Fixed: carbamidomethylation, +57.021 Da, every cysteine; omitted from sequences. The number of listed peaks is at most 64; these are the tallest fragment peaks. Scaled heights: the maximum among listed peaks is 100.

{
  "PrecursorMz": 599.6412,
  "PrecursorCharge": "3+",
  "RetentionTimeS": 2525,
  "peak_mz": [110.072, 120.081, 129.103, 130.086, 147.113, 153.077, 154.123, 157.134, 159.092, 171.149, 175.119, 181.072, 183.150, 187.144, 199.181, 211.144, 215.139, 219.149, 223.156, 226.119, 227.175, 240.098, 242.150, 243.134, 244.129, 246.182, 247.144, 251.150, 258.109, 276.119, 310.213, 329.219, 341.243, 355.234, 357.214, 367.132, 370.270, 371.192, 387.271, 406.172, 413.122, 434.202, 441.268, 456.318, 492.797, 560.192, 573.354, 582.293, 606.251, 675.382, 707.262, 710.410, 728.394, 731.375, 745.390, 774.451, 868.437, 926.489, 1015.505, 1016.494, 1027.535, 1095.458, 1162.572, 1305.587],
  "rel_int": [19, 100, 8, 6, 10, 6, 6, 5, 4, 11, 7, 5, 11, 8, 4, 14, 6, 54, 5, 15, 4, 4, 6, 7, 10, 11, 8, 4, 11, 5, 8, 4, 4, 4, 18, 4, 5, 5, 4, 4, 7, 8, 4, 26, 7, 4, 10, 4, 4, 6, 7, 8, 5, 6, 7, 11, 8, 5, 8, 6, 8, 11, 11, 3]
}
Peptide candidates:
  FVSSTIFFHCDPLVK [99%]
Theoretical neutral mass: 1795.8967 Da | Cleavages seen: 8 of 14 | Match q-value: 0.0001 | Species: Mus musculus | Observed mass: 1795.902 Da | Order not fixed by the main ion series: F1-V2, S3-I6, C10-D11, P12-L13
Matched peaks: {"y1": 147.11, "y2": 246.18, "y4": 456.32, "y6": 731.38, "y7": 868.44, "y8": 1015.51, "y9": 1162.57, "b2": 247.14, "y1-H2O": 129.10, "y1-NH3": 130.09, "a2": 219.15, "int. PL-CO": 183.15, "int. TI-CO": 187.14, "int. PL": 211.14, "int. TI": 215.14, "int. SST-H2O": 258.11, "int. SST": 276.12, "int. PLV": 310.21, "int. HCD": 413.12, "int. FHCD": 560.19, "imm H": 110.07, "imm F": 120.08}

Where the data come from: Species sampled: Mus musculus. The sample: strain: NIH3T3; material: cell lysate; extract: biotinylated 20(S)-hydroxycholesterol probe pulldown. Proteins were digested with trypsin. Fragmentation by HCD.